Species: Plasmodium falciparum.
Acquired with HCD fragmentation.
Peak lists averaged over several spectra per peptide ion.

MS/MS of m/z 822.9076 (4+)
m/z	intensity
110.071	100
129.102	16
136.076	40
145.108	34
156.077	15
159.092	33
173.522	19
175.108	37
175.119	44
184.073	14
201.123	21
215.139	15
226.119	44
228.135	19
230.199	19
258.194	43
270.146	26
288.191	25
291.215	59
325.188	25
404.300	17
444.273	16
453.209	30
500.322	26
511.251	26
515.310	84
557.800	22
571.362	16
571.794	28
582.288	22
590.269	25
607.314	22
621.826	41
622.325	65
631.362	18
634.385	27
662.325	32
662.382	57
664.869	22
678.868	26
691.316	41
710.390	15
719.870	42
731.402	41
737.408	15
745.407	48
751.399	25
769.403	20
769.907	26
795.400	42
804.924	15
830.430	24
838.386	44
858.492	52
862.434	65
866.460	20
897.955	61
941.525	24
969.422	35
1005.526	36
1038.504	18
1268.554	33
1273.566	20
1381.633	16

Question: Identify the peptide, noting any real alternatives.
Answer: (itraq4)-LLEMNLM(ox)HAPQVADAILGNQMFTHYDR, 99%

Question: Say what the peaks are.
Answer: 110.07 imm H; 136.08 imm Y; 145.11 intact tag; 175.12 y1; 226.12 internal-PQ; 228.14 internal-NL; 230.20 a1; 258.19 b1; 325.19 internal-PQV; 453.21 y3; 500.32 b3; 511.25 internal-PQVAD; 571.79 b8++; 582.29 internal-PQVADA; 590.27 y4; 607.31 b9++; 631.36 b4; 691.32 y5; 719.87 b11++; 745.41 b5; 769.40 b12++; 769.91 b12++ 13C; 804.92 b13++; 838.39 y6; 858.49 b6; 862.43 b14++; 897.96 b15++; 941.53 b7-CH4SO; 969.42 y7; 1005.53 b7; 1038.50 y18++; 1268.55 y10; 1381.63 y11